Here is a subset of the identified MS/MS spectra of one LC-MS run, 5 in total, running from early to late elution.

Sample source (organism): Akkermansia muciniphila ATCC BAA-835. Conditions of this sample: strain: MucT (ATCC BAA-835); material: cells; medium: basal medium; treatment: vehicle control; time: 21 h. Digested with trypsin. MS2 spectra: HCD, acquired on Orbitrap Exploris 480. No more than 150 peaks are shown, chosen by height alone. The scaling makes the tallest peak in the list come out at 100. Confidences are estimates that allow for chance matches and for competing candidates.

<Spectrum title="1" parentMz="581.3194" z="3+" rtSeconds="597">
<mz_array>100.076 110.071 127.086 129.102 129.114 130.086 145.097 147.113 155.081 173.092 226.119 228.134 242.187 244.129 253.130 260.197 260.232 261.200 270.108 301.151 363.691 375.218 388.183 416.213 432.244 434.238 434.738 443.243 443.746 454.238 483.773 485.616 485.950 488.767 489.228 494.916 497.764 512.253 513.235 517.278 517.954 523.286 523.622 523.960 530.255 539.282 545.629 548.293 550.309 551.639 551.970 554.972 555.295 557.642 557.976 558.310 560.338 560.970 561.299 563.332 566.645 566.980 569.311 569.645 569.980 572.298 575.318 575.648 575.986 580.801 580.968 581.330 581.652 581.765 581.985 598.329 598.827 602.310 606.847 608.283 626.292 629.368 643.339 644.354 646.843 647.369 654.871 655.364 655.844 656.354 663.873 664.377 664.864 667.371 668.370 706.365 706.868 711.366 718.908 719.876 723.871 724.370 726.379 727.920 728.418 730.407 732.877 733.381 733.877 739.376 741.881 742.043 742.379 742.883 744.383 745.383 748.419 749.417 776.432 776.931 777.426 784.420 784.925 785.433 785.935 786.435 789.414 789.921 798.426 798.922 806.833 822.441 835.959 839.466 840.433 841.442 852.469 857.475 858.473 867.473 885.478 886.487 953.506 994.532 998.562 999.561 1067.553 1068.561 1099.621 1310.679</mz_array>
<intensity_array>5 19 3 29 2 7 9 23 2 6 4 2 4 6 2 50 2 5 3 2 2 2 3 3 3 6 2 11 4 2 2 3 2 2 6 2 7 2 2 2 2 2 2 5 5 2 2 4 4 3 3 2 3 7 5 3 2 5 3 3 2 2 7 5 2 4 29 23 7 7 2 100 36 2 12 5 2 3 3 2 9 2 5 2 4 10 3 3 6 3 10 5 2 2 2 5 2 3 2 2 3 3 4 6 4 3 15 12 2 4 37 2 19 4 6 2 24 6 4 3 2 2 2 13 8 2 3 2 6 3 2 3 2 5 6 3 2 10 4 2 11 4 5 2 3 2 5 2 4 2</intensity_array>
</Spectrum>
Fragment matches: immonium H 110.071, y1-H2O 129.102, y1-NH3 130.086, a2 145.097, y1 147.113, b2-H2O 155.081, b2 173.092, NI internal 228.134, y2-H2O 242.187, DK internal 244.129, y2 260.197, y2 isotope 261.200, b3-H2O 270.108, KGD internal 301.151, b7-H2O 2+ 363.691, y3 375.218, SKGD internal 388.183, b4 416.213, y4 432.244, y8-H2O 2+ 434.238, y8-H2O 2+ isotope 434.738, y8 2+ 443.243, y8 2+ isotope 443.746, HTSK internal 454.238, y13 3+ 485.616, y13 3+ isotope 485.950, b9-H2O 2+ 488.767, b9 2+ 497.764, b5-H2O 512.253, b5-NH3 513.235, y14 3+ 523.960, b5 530.255, b10-H2O 2+ 539.282, b10 2+ 548.293, y10 2+ 550.309, y15 3+ 557.642, y15 3+ isotope 557.976, y15 3+ 2nd isotope 558.310, y5 560.338, parent-H2O 3+ 575.318, parent-H2O 3+ isotope 575.648, parent-H2O 3+ 2nd isotope 575.986, y11 2+ 606.847, y6-H2O 629.368, b6 643.339, b12-H2O 2+ 646.843, y6 647.369, y12-H2O 2+ 654.871, y12-NH3 2+ 655.364, y12 2+ 663.873, y12 2+ isotope 664.377, y13-H2O 2+ 718.908, b7-H2O 726.379, y13 2+ 727.920, y13 2+ isotope 728.418, y7-H2O 730.407, b14-H2O 2+ 732.877, b14-H2O 2+ isotope 733.381, b14-H2O 2+ 2nd isotope 733.877, b14 2+ 741.881, b14 2+ isotope 742.379, b14 2+ 2nd isotope 742.883, b7 744.383, b7 isotope 745.383, y7 748.419, y7 isotope 749.417, y14-H2O 2+ 776.432, y14-H2O 2+ isotope 776.931, y14-H2O 2+ 2nd isotope 777.426, y14 2+ 785.433, y14 2+ isotope 785.935, y14 2+ 2nd isotope 786.435, b15-H2O 2+ 789.414, b15-H2O 2+ isotope 789.921, b15 2+ 798.426, b15 2+ isotope 798.922, y15 2+ 835.959, b8-H2O 839.466, b8 857.475, b8 isotope 858.473, y8-H2O 867.473, y8 885.478, y8 isotope 886.487, b9 994.532, y9 998.562, y9 isotope 999.561, y10 1099.621
Rank 1: ATDKNITIHTSKGDIK
Confidence: 0.99
Other possibilities: nothing close
Intensity explained: 64%
Neutral mass: 1740.936 Da

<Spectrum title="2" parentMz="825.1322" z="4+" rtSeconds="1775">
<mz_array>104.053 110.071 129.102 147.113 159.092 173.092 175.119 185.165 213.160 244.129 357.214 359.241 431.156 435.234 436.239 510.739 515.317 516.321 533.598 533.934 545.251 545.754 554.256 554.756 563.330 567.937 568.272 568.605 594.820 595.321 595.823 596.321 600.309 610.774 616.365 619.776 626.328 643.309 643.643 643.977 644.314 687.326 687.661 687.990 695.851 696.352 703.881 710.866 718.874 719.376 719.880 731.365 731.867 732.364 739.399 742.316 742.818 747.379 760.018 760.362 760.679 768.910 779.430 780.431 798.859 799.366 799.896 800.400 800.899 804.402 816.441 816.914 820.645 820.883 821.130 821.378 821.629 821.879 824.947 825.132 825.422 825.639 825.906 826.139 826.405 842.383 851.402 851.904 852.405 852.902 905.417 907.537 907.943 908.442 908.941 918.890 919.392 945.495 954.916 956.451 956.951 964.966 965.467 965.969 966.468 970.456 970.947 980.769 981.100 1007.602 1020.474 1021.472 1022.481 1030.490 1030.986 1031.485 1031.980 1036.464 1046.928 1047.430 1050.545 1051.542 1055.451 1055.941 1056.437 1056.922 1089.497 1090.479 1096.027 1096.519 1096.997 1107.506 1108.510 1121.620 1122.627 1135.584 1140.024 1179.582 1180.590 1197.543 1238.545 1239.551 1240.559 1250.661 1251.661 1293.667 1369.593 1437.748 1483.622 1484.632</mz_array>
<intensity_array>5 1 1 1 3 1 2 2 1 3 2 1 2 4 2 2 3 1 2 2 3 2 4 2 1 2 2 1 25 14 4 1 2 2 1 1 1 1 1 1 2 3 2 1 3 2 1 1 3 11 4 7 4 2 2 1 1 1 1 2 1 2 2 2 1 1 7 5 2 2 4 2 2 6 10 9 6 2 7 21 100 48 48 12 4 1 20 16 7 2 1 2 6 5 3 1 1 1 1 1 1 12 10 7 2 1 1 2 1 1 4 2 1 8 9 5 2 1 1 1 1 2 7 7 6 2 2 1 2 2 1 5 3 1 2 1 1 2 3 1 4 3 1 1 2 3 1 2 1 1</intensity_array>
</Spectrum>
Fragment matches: immonium M 104.053, immonium H 110.071, y1 175.119, y3 359.241, b10 2+ 510.739, y15 3+ 533.598, y15 3+ isotope 533.934, b11-H2O 2+ 545.251, b11-H2O 2+ isotope 545.754, b11 2+ 554.256, b11 2+ isotope 554.756, y16 3+ 567.937, y16 3+ isotope 568.272, y16 3+ 2nd isotope 568.605, y11 2+ 594.820, y11 2+ isotope 595.321, y11 2+ 2nd isotope 595.823, y11 2+ 3rd isotope 596.321, b6 600.309, b12-H2O 2+ 610.774, b12 2+ 619.776, y19 3+ 687.326, y19 3+ isotope 687.661, y19 3+ 2nd isotope 687.990, y13 2+ 695.851, y13 2+ isotope 696.352, y14 2+ 731.365, y14 2+ isotope 731.867, y14 2+ 2nd isotope 732.364, b14 2+ 742.316, b14 2+ isotope 742.818, b7 747.379, y21 3+ 760.018, b15 2+ 798.859, b15 2+ isotope 799.366, y15 2+ 799.896, y15 2+ isotope 800.400, y15 2+ 2nd isotope 800.899, b8 804.402, parent-NH3 4+ 820.883, parent-NH3 4+ isotope 821.130, parent-NH3 4+ 2nd isotope 821.378, parent-NH3 4+ 3rd isotope 821.629, parent 4+ 825.132, y16 2+ 851.402, y16 2+ isotope 851.904, y16 2+ 2nd isotope 852.405, y16 2+ 3rd isotope 852.902, y17 2+ 907.943, y17 2+ isotope 908.442, y17 2+ 2nd isotope 908.941, b17 2+ 918.890, b17 2+ isotope 919.392, y9 945.495, y18-NH3 2+ 956.451, y18-NH3 2+ isotope 956.951, y18 2+ 964.966, y18 2+ isotope 965.467, y18 2+ 2nd isotope 965.969, y18 2+ 3rd isotope 966.468, b10 1020.474, b10 isotope 1021.472, b10 2nd isotope 1022.481, y19 2+ 1030.490, y19 2+ isotope 1030.986, y19 2+ 2nd isotope 1031.485, y19 2+ 3rd isotope 1031.980, b20-NH3 2+ 1046.928, b20-NH3 2+ isotope 1047.430, b20 2+ 1055.451, b11-H2O 1089.497, b11-NH3 1090.479, b11 1107.506, b11 isotope 1108.510, b12 1238.545, b12 isotope 1239.551, b12 2nd isotope 1240.559, b13 1369.593, b14 1483.622, b14 isotope 1484.632
Rank 1: GTIRGDFGTDSMMNICHASDSRESAAVELAR
Confidence: 0.99
Other possibilities: nothing close
Intensity explained: 49%
Neutral mass: 3296.500 Da
Probably co-isolated: LVWEDVKYTPGTLK, charge 2, m/z 824.95; its peaks: y1 147.113, b2 213.160, y5 515.317, y6 616.365, b5 643.309, y7 779.430, y10 1121.620, y11 1250.661

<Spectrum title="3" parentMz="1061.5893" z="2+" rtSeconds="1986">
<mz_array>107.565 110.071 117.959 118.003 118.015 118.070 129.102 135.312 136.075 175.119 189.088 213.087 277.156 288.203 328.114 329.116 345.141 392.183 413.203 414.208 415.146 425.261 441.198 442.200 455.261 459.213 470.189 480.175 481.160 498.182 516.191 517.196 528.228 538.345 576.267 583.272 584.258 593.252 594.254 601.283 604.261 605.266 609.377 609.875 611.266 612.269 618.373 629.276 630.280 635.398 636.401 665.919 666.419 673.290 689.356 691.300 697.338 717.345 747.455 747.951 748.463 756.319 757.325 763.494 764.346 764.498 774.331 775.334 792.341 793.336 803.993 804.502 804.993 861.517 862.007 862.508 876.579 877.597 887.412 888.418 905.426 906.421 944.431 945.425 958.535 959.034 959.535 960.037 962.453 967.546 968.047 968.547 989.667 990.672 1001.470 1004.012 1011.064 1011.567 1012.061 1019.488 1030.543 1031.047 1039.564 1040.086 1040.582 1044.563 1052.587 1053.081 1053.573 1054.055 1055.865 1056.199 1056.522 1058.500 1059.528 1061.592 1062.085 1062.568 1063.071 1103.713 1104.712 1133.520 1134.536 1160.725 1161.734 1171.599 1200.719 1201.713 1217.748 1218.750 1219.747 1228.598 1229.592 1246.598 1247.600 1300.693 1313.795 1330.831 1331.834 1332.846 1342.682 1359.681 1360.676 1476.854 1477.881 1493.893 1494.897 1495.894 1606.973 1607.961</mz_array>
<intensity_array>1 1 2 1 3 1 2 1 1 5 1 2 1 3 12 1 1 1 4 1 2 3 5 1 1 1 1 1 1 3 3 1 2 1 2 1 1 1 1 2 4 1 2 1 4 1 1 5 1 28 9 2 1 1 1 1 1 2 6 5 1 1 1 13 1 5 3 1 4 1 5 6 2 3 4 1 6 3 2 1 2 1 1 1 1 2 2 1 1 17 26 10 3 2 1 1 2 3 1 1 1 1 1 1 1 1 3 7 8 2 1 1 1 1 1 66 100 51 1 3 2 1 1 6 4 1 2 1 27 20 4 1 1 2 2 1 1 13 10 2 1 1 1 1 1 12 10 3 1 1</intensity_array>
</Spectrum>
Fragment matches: immonium H 110.071, immonium Y 136.075, y1 175.119, b2 189.088, PD internal 213.087, IY internal 277.156, y2 288.203, PDD internal 328.114, PDD internal isotope 329.116, DIY internal 392.183, SPDD internal 415.146, y3 425.261, PDDI internal 441.198, PDDI internal isotope 442.200, b5-H2O 498.182, b5 516.191, b5 isotope 517.196, y4 538.345, a6 601.283, PDDIY internal 604.261, PDDIY internal isotope 605.266, y11 2+ 609.377, y11 2+ isotope 609.875, b6-H2O 611.266, b6-H2O isotope 612.269, y5-NH3 618.373, b6 629.276, b6 isotope 630.280, y5 635.398, y5 isotope 636.401, y12 2+ 665.919, y12 2+ isotope 666.419, PDDIYL internal 717.345, y13 2+ 747.455, y13 2+ isotope 747.951, y6 763.494, a7 764.346, y6 isotope 764.498, b7-H2O 774.331, b7-H2O isotope 775.334, b7 792.341, y14 2+ 803.993, y14 2+ isotope 804.502, y15 2+ 861.517, y7 876.579, b8-H2O 887.412, b8-H2O isotope 888.418, b8 905.426, b9-H2O 944.431, y17-H2O 2+ 958.535, y17-NH3 2+ 959.034, y17-NH3 2+ isotope 959.535, y17-NH3 2+ 2nd isotope 960.037, b9 962.453, y17 2+ 967.546, y17 2+ isotope 968.047, y17 2+ 2nd isotope 968.547, y8 989.667, y8 isotope 990.672, y18 2+ 1011.064, y18 2+ isotope 1011.567, y18 2+ 2nd isotope 1012.061, parent-H2O 2+ 1052.587, parent-NH3 2+ 1053.081, parent 2+ 1061.592, parent 2+ isotope 1062.085, y9 1103.713, y9 isotope 1104.712, b11 1133.520, y10 1160.725, y10 isotope 1161.734, y11-NH3 1200.719, y11-NH3 isotope 1201.713, y11 1217.748, y11 isotope 1218.750, y11 2nd isotope 1219.747, b12-H2O 1228.598, b12-H2O isotope 1229.592, b12 1246.598, b12 isotope 1247.600, y12-NH3 1313.795, y12 1330.831, y12 isotope 1331.834, y12 2nd isotope 1332.846, b13 1359.681, b13 isotope 1360.676, y13-NH3 1476.854, y13 1493.893, y13 isotope 1494.897, y13 2nd isotope 1495.894, y14 1606.973
Rank 1: TSPDDIYLGGNLIKPLHLR
Confidence: 0.99
Other possibilities: nothing close
Intensity explained: 81%
Neutral mass: 2121.164 Da

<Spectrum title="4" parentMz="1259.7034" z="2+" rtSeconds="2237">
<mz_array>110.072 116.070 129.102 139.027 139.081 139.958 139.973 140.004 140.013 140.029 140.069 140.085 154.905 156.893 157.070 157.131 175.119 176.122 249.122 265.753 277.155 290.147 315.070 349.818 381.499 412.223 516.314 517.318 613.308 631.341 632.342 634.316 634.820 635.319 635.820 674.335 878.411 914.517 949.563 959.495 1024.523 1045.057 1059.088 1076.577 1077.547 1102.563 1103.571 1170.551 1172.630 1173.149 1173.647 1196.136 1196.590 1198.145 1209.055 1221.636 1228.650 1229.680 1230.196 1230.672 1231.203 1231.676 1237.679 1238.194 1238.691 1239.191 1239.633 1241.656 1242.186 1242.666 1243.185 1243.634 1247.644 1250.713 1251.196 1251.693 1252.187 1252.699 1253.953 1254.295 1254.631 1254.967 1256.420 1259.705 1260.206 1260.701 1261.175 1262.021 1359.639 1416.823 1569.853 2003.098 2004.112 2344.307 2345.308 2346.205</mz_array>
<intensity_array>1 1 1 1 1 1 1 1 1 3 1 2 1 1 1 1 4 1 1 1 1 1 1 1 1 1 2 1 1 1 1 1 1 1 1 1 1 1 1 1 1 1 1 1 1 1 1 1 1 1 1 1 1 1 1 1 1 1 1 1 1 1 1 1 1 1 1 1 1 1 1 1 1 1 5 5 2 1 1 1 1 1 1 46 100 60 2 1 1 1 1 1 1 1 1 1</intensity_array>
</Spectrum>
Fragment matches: immonium H 110.072, y1 175.119, y1 isotope 176.122, y2 290.147, y4 516.314, y4 isotope 517.318, y5 631.341, y5 isotope 632.342, b8 949.563, y9 1102.563, y9 isotope 1103.571, b20 2+ 1172.630, parent-H2O 2+ 1250.713, parent-NH3 2+ 1251.196, parent-NH3 2+ isotope 1251.693, parent-NH3 2+ 2nd isotope 1252.187, parent-NH3 2+ 3rd isotope 1252.699, parent 2+ 1259.705, parent 2+ isotope 1260.206, parent 2+ 2nd isotope 1260.701, b12 1416.823, y13 1569.853, b17 2003.098, b17 isotope 2004.112, b20 2344.307, b20 isotope 2345.308
Rank 1: HIQLTLSRPKLEQLTEDLLDR
Confidence: 0.90
Other possibilities: nothing close
Intensity explained: 90%
Neutral mass: 2517.392 Da

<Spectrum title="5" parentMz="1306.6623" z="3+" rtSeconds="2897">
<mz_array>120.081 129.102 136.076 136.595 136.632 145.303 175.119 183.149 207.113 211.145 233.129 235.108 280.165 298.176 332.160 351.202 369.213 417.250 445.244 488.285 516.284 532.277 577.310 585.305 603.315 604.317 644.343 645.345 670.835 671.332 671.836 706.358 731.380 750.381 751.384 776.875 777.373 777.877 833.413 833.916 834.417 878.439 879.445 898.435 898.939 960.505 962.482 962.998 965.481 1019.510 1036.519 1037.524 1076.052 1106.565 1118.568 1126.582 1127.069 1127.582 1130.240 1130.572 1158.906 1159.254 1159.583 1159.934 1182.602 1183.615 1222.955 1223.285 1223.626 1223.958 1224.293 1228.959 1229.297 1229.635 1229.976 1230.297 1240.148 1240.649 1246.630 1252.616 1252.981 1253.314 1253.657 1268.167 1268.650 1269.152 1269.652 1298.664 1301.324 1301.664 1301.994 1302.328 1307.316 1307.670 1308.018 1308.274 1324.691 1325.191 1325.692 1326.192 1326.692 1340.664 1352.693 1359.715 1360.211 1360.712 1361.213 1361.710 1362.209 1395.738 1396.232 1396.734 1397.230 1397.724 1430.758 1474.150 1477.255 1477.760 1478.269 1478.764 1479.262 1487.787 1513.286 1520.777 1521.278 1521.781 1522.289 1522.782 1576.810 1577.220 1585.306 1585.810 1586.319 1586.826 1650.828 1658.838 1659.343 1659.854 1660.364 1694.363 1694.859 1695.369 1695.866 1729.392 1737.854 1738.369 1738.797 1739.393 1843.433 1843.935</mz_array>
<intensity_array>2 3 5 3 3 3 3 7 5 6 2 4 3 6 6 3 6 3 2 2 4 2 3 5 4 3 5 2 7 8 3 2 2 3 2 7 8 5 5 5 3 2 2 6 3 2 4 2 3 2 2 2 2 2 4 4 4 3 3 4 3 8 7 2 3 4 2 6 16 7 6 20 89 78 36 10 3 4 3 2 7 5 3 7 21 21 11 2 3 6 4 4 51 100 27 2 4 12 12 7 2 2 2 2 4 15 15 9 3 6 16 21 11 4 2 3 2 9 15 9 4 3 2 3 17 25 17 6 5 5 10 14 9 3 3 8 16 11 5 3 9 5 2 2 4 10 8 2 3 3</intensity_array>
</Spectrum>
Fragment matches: immonium F 120.081, immonium Y 136.076, y1 175.119, a2 207.113, b2 235.108, PLS-H2O internal 280.165, PLS internal 298.176, b3 332.160, APLS internal 369.213, a4 417.250, b4 445.244, PLSAF internal 516.284, b5 532.277, y5 577.310, b6-H2O 585.305, b6 603.315, b6 isotope 604.317, PLSAFQ internal 644.343, PLSAFQ internal isotope 645.345, y11 2+ 670.835, y11 2+ isotope 671.332, y11 2+ 2nd isotope 671.836, y6 706.358, b7 750.381, b7 isotope 751.384, y13 2+ 776.875, y13 2+ isotope 777.373, y13 2+ 2nd isotope 777.877, y14 2+ 833.413, y14 2+ isotope 833.916, y14 2+ 2nd isotope 834.417, b8 878.439, b8 isotope 879.445, b9 965.481, b21-NH3 2+ 1118.568, b21 2+ 1127.069, y20 2+ 1182.602, b22 2+ 1183.615, b23-NH3 2+ 1223.626, b12-H2O 1252.616, y22 2+ 1268.167, y23 2+ 1324.691, y11 1340.664, y24 2+ 1360.211, y25 2+ 1395.738, y25 2+ isotope 1396.232, y25 2+ 2nd isotope 1396.734, y25 2+ 3rd isotope 1397.230, y26 2+ 1477.255, y27 2+ 1520.777, b16-NH3 1650.828
Rank 1: YAPLSAFQSYAALGNLTNLKELPDYVSREEASPFR
Confidence: 0.99
Other possibilities: nothing close
Intensity explained: 20%
Neutral mass: 3916.965 Da